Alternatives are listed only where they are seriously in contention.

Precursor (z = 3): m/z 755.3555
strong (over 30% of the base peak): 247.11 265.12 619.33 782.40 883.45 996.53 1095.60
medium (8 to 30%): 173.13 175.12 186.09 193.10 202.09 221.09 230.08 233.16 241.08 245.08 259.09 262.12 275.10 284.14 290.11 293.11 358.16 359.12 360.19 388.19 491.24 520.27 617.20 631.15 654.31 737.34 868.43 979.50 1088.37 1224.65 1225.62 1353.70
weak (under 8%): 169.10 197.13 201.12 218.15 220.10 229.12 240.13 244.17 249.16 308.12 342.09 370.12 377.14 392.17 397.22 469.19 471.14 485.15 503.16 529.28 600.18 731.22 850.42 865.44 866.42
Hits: {"EYLFNDEEEVITYVCNRK": "confident, 99%"}
Theoretical neutral mass: 2263.0467 Da
Precursor mass error: -0.9 ppm
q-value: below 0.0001
Assignments: 201.12 = int EV-CO | 229.12 = int EV | 230.08 = int ND | 241.08 = int EE-H2O | 245.08 = int DE | 259.09 = int EE | 262.12 = int FN | 265.12 = a2 | 275.10 = b2-H2O | 293.11 = b2 | 358.16 = int EEV | 359.12 = int NDE | 377.14 = int FND | 388.19 = b3-H2O | 503.16 = int DEEE | 520.27 = y4 | 619.33 = y5 | 782.40 = y6 | 865.44 = y7-H2O | 866.42 = y7-NH3 | 883.45 = y7 | 979.50 = y8-NH3 | 996.53 = y8 | 1095.60 = y9 | 1224.65 = y10

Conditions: The material is from Priestia megaterium NBRC 15308 = ATCC 14581. Enzymatic digestion was performed using trypsin. Data acquired on Q Exactive.